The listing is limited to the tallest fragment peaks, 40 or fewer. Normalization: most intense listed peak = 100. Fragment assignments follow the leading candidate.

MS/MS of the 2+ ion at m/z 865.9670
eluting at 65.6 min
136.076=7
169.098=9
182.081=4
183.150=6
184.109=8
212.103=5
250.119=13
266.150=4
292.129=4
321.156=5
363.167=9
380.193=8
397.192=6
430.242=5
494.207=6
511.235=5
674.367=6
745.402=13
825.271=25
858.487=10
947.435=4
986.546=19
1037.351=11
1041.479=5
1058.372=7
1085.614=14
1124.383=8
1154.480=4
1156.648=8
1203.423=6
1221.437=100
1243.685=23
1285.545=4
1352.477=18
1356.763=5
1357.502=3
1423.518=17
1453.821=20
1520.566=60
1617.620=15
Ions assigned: 430.242: y4, 674.367: y6 +MI, 858.487: y8 +LA, 1085.614: y10 +VQ, 1156.648: y11 +A, 1243.685: y12 +S, 1356.763: y13 +L, 1453.821: y14 +P, 250.119: a2, 136.076: imm Y
Putative peptide: NYPLSAVQLAMISPAR - 99%
PTMs: none
Precursor error: +0.5 ppm
Bonds covered: 8 of 15
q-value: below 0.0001
Measured neutral mass: 1729.919 Da
Order not fixed by the main ion series: N1-Y2, V7-Q8, L9-A10, M11-I12, S13-R16

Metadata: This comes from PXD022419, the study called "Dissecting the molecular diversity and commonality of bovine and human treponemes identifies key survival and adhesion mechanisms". Conditions of this sample: organism: Treponema phagedenis; material: cell pellet. Proteolytic enzyme: trypsin. Acquisition was done on Q Exactive.